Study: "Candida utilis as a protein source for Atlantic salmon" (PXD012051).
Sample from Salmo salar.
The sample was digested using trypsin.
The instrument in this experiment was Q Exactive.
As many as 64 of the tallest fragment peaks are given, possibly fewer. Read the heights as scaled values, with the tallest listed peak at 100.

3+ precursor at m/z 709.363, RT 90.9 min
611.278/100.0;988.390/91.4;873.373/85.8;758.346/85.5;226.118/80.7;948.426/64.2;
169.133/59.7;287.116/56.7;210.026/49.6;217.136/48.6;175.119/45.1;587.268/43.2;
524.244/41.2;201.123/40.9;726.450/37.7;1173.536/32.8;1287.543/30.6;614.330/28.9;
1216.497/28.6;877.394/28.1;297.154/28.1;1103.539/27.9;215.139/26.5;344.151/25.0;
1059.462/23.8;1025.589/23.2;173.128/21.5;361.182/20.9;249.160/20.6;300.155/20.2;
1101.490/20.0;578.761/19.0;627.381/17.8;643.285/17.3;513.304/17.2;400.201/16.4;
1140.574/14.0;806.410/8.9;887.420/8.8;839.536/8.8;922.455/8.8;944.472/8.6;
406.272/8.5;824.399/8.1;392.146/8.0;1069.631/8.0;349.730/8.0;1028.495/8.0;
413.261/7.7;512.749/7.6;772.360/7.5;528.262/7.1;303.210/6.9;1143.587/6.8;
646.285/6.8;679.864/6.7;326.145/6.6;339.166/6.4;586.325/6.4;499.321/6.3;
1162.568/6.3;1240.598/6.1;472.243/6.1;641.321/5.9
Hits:
  KKLEQVLADLDDFSYGER, confident, 99%
Modifications: none
Elemental formula: C94H148N24O32
Monoisotopic mass: 2125.0691 Da
Explained intensity: 43%
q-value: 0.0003
Protein match: C3/C5 convertase (LOC106602980, A0A1S3RH23)
Position in protein: 325-342
Annotation:
| m/z | ion |
|---|---|
| 175.119 | y1 |
| 361.182 | y3 |
| 524.244 | y4 |
| 611.278 | y5 |
| 758.346 | y6 |
| 873.373 | y7 |
| 988.390 | y8 |
| 1101.490 | y9 |
| 1216.497 | y10 |
| 1287.543 | y11 |
| 499.321 | b4 |
| 627.381 | b5 |
| 726.450 | b6 |
| 839.536 | b7 |
| 1025.589 | b9 |
| 513.304 | b9^2 |
| 344.151 | y3-NH3 |
| 300.155 | int LAD |